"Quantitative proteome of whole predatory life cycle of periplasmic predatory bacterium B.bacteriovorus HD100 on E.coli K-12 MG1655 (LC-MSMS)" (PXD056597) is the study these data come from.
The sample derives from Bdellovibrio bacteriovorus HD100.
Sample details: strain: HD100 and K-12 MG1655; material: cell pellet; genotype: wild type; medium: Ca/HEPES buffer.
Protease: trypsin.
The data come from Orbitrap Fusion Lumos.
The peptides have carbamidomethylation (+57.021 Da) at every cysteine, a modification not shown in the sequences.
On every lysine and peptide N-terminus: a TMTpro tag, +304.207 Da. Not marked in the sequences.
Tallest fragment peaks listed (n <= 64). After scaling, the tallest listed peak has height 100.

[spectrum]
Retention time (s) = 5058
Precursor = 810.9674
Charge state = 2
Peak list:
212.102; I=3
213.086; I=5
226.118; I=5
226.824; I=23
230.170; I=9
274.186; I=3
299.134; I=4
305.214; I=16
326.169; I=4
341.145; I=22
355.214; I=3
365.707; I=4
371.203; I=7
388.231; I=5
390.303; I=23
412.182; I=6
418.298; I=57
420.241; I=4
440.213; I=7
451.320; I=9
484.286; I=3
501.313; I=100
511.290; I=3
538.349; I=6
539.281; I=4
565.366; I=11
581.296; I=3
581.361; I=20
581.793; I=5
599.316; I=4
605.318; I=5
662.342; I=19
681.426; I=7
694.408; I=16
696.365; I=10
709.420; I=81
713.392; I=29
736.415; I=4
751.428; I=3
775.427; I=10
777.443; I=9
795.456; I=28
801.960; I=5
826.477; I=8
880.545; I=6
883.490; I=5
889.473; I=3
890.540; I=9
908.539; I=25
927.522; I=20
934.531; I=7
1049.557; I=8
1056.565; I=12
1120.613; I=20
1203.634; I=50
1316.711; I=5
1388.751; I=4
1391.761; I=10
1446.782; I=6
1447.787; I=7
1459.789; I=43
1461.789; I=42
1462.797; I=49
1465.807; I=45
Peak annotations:
y2+ +VR: 274.186
y3+ +N: 388.231
y4+ +I: 501.313
y6+ +PD: 713.392
y7+ +I: 826.477
y8+ +T: 927.522
y9+ +E: 1056.565
y10+ +F: 1203.634
b1+ +I: 418.298
b2+ +F: 565.366
b3+ +E: 694.408
b4+ +T: 795.456
b5+ +I: 908.539
b7+ +PD: 1120.613
y3-NH3+: 371.203
y4-NH3+: 484.286
y5-NH3+: 599.316
y6-NH3+: 696.365
b4-H2O+: 777.443
a1+: 390.303
a5+: 880.545
p-H2O++: 801.960
int PD: 213.086
int IPD: 326.169
int PDIN: 440.213
int PDINV: 539.281
intact tag: 305.214
Best hit: IFETIPDINVR - 0.99
Chemical formula: C68[13C]7H122N16[15N]2O21
Theoretical neutral mass: 1619.9207 Da
Mass error: -0.3 ppm
Explained intensity: 49%
Backbone bonds with an ion: 8 of 10
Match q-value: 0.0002
Protein match: Aspartokinase (lysC, Q6MRF3)
Species: Bdellovibrio bacteriovorus
Observed mass: 1619.920 Da
Stretches of unproven order: P6-D7, V10-R11
Another precursor seems to contribute: DANGINSNATSASLQLTQSIFDM[Oxidation]SK [z=4] - y1+ 451.320, y2+ 538.349, b3+ 605.318, b4+ 662.342, b5+ 775.427, b6+ 889.473